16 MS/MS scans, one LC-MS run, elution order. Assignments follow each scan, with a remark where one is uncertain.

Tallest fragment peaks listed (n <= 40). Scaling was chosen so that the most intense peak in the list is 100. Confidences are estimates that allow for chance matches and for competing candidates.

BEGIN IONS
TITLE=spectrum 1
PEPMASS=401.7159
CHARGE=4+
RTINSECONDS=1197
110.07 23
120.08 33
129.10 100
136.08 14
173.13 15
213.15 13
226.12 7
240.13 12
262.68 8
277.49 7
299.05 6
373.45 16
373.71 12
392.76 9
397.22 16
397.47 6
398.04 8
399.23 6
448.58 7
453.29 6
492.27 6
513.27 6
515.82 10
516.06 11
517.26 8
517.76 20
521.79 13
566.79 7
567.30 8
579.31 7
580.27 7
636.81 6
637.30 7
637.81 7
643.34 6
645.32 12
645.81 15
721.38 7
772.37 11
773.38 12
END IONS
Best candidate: none found
Precursor neutral mass: 1602.834 Da

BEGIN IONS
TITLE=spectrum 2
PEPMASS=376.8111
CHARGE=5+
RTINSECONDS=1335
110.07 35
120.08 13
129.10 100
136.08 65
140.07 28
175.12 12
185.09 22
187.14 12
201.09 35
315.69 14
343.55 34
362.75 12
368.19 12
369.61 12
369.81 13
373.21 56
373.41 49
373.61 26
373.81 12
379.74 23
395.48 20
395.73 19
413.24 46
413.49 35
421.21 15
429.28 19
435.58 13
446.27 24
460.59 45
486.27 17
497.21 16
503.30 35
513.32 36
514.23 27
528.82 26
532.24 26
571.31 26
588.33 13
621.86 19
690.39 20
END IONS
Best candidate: no confident match
Precursor neutral mass: 1879.019 Da

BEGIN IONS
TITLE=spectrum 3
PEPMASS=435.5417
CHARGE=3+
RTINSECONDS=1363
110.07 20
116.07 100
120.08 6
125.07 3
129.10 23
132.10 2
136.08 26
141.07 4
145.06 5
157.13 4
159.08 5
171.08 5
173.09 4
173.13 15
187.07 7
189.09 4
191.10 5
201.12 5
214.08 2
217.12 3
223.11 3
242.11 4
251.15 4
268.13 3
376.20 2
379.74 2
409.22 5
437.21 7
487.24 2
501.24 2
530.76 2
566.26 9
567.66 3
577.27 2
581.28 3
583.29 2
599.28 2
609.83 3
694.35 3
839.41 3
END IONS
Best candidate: ADLHEKYSGSTP
ID confidence: 98%
Chemical formula: C56H85N15O21
Calculated mass: 1303.6044 Da
Intensity explained: 66%
Organism: Homo sapiens
Precursor neutral mass: 1303.603 Da
Peak assignments:
110.07 → imm. H
116.07 → y1+
136.08 → imm. Y
145.06 → int(SG)
159.08 → a2+
171.08 → int(ST-H2O)
187.07 → b2+
189.09 → int(ST)
217.12 → y2+
251.15 → int(LH)
409.22 → a4+
437.21 → b4+
501.24 → b9++
566.26 → b5+
694.35 → b6+
839.41 → b7-H2O+

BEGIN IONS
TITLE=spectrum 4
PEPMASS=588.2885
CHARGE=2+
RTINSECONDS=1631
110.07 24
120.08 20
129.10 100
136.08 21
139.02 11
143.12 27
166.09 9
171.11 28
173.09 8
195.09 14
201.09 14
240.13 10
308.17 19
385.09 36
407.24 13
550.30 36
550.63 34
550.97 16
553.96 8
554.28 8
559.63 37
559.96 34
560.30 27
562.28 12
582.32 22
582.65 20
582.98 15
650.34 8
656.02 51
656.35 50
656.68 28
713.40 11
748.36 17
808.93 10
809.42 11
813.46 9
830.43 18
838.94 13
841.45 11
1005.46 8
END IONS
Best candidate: VAEQWKTNEA
ID confidence: 85%
Chemical formula: C51H78N14O18
Calculated mass: 1174.5619 Da
Intensity explained: 12%
Organism: Homo sapiens
Precursor neutral mass: 1174.562 Da
Peak assignments:
143.12 → a2+
171.11 → b2+
201.09 → y2-H2O+
562.28 → y5+
748.36 → y6+
1005.46 → y8+

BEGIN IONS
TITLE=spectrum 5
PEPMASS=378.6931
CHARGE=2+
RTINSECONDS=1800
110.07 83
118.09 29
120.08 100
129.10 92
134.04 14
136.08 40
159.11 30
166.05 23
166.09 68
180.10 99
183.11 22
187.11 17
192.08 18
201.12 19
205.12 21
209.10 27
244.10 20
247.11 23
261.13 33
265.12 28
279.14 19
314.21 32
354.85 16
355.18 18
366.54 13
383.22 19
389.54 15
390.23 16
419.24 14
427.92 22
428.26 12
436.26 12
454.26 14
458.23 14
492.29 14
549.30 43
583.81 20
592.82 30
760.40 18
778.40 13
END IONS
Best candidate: none found
Precursor neutral mass: 755.372 Da

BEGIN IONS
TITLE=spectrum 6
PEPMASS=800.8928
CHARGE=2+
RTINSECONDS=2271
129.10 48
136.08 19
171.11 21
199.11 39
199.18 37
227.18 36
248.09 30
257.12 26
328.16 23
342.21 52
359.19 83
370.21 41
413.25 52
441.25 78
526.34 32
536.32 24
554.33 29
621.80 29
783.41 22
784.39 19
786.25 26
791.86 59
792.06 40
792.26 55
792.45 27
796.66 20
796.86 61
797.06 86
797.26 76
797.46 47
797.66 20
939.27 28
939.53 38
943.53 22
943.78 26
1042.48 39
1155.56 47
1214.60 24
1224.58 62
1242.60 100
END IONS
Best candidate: YKMRNGYELSPTAA
ID confidence: 60%
Precursor neutral mass: 1599.771 Da
Peak assignments:
136.08 → imm. Y
359.19 → y4+
621.80 → b10++
1042.48 → b8+
1155.56 → b9+
1214.60 → a10+
1224.58 → b10-H2O+
1242.60 → b10+

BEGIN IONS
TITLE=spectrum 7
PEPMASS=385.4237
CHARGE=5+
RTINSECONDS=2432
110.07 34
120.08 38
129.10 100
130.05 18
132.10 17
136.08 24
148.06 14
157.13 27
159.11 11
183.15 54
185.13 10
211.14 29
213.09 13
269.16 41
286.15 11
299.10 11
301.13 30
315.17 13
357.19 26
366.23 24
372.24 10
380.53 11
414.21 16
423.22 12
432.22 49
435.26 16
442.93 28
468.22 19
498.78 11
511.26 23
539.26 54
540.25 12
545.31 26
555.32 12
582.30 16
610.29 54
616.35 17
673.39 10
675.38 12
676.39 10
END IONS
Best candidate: unknown
Precursor neutral mass: 1922.082 Da

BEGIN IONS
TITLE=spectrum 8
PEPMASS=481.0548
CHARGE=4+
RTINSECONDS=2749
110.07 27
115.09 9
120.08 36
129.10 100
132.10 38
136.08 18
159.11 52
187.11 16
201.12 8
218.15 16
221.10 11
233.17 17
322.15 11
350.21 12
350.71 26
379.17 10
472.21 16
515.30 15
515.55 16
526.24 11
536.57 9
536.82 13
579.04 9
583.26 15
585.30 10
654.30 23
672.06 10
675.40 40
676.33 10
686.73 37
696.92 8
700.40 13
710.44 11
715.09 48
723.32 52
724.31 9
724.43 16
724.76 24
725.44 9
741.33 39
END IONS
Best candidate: SVVKGRLPQLGEKVLVKA
ID confidence: 60%
Precursor neutral mass: 1920.190 Da
Peak assignments:
159.11 → y3++
187.11 → b2+
201.12 → y2-NH3+
218.15 → y2+
579.04 → y16+++
696.92 → b13++

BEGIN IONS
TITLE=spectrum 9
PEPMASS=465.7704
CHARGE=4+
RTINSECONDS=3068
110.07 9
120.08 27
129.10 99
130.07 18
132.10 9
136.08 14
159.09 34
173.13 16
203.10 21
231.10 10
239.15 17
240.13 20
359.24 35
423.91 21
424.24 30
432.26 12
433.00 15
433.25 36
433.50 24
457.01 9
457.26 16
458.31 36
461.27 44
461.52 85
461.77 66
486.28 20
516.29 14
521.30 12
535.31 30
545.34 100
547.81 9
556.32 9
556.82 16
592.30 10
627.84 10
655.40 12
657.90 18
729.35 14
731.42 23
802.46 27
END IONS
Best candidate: QKFGERALKAWSVARL
ID confidence: 99%
Chemical formula: C85H138N26O21
Calculated mass: 1859.0530 Da
Intensity explained: 60%
Organism: Bos taurus
Precursor neutral mass: 1859.052 Da
Peak assignments:
120.08 → b2-H2O++
132.10 → y1+
159.09 → imm. W
239.15 → b2-H2O+
240.13 → b2-NH3+
359.24 → y3+
457.26 → y8-NH3++
458.31 → y4+
461.27 → parent-H2O++++
461.52 → parent-NH3++++
461.77 → parent-NH3++++ isotope
486.28 → y13+++
521.30 → b9-NH3++
535.31 → y14+++
545.34 → y5+
556.32 → b10-H2O++
556.82 → b10-NH3++
731.42 → y6+
802.46 → y7+

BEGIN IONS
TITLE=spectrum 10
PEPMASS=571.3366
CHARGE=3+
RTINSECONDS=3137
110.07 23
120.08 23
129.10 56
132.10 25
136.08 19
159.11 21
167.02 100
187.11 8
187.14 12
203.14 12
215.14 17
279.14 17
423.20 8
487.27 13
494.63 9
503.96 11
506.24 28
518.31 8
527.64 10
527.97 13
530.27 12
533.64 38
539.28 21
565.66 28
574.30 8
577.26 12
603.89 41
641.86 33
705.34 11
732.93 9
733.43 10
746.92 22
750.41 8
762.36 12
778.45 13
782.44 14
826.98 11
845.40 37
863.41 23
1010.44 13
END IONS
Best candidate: RYGEPTLRRAVPLAL
ID confidence: 85%
Chemical formula: C77H130N24O20
Calculated mass: 1710.9893 Da
Intensity explained: 31%
Organism: Homo sapiens
Precursor neutral mass: 1710.988 Da
Peak assignments:
132.10 → y1+
136.08 → imm. Y
203.14 → y2+
487.27 → b8++
506.24 → b4+
565.66 → parent-NH3+++
603.89 → y11++
641.86 → b11-NH3++
746.92 → b13-NH3++
778.45 → y14++
782.44 → b14-NH3++

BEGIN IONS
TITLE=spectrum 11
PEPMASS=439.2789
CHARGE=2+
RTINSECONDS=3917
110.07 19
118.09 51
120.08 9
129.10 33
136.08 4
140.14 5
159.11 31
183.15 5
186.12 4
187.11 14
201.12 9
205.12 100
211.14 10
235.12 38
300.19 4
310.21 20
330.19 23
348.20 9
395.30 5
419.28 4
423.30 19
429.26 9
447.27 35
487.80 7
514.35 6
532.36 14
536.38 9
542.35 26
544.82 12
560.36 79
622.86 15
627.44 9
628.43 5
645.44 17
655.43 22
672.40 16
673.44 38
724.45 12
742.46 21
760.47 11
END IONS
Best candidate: HPLVLLSV
ID confidence: 98%
Chemical formula: C42H72N10O10
Calculated mass: 876.5433 Da
Intensity explained: 78%
Organism: Homo sapiens
Precursor neutral mass: 876.543 Da
Peak assignments:
110.07 → imm. H
118.09 → y1+
183.15 → int(PL-CO)
187.11 → y2-H2O+
201.12 → int(LS)
205.12 → y2+
211.14 → int(PL)
235.12 → b2+
300.19 → y3-H2O+
310.21 → int(PLV)
330.19 → b3-H2O+
348.20 → b3+
419.28 → a4+
423.30 → int(PLVL)
429.26 → b4-H2O+
447.27 → b4+
532.36 → a5+
536.38 → int(PLVLL)
542.35 → b5-H2O+
560.36 → b5+
645.44 → a6+
655.43 → b6-H2O+
673.44 → b6+
742.46 → b7-H2O+
760.47 → b7+

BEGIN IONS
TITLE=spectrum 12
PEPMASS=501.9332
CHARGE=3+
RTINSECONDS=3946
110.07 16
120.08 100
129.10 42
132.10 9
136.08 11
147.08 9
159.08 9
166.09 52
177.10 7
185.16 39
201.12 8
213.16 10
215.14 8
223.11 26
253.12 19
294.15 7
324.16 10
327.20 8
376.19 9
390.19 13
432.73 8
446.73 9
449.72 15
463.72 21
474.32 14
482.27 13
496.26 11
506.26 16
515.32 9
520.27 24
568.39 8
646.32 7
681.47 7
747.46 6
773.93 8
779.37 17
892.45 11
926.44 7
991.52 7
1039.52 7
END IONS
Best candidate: VLNGWRQHFISF
ID confidence: 90%
Chemical formula: C72H102N20O16
Calculated mass: 1502.7783 Da
Intensity explained: 44%
Organism: Homo sapiens
Precursor neutral mass: 1502.778 Da
Peak assignments:
110.07 → imm. H
120.08 → imm. F
166.09 → y1+
185.16 → a2+
201.12 → int(IS)
213.16 → b2+
253.12 → y2+
327.20 → b3+
496.26 → b8++
646.32 → y10++
991.52 → b8+

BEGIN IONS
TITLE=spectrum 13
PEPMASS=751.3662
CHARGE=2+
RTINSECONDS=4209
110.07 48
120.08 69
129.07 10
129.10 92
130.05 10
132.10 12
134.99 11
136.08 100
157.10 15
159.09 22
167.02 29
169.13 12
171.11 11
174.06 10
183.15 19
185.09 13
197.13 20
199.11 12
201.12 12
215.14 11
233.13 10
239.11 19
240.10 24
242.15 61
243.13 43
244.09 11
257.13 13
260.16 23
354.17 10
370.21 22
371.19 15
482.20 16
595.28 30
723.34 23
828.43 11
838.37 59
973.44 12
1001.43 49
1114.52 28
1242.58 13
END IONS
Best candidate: HTNEIQDYLQQL
ID confidence: 99%
Chemical formula: C65H100N18O23
Calculated mass: 1500.7209 Da
Intensity explained: 58%
Organism: Homo sapiens
Precursor neutral mass: 1500.718 Da
Peak assignments:
110.07 → imm. H
132.10 → y1+
136.08 → imm. Y
239.11 → b2+
242.15 → y2-H2O+
243.13 → y2-NH3+
244.09 → int(NE)
257.13 → int(QQ)
260.16 → y2+
370.21 → y3-H2O+
371.19 → y3-NH3+
482.20 → b4+
595.28 → b5+
723.34 → b6+
838.37 → b7+
973.44 → a8+
1001.43 → b8+
1114.52 → b9+
1242.58 → b10+

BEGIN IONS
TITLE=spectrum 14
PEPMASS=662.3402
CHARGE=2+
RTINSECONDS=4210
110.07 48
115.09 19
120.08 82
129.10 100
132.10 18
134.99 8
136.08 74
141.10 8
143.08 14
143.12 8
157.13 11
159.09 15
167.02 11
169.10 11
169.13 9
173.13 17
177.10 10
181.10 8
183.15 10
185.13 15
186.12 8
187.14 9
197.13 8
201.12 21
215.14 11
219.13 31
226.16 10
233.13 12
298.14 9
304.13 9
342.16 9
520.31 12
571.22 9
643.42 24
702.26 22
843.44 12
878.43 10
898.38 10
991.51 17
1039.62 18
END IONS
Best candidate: no confident match
Precursor neutral mass: 1322.666 Da

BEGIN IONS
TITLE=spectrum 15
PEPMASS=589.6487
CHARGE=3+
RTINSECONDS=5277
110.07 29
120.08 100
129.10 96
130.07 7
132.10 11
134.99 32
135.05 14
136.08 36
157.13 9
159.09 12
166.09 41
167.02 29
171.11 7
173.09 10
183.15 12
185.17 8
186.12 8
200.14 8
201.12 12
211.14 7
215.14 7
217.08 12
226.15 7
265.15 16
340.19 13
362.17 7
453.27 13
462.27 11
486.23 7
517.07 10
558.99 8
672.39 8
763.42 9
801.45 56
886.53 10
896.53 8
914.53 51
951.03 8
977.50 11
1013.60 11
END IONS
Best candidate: no peptide assigned
Precursor neutral mass: 1765.924 Da

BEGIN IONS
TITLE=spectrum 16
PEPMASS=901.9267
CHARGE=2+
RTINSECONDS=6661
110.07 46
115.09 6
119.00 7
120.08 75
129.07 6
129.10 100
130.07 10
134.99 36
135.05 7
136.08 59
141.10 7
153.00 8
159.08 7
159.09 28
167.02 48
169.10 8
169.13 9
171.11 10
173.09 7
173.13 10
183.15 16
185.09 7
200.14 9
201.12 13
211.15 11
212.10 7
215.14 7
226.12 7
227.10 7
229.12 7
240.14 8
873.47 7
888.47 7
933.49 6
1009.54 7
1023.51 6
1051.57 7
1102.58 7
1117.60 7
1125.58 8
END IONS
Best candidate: none found
Precursor neutral mass: 1801.839 Da

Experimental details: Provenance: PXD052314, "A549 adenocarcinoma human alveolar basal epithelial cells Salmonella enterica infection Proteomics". Organisms in this study: Escherichia coli and Homo sapiens. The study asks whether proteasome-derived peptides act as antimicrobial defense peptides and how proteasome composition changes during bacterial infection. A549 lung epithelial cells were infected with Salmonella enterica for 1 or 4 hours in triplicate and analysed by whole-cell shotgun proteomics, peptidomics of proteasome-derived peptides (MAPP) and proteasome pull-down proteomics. Sample conditions: strain: A549; material: cells. The peptides under study were measured in the absence of a protease digestion step. The peptide ions were fragmented by HCD; the mass spectrometer was Orbitrap Exploris 480.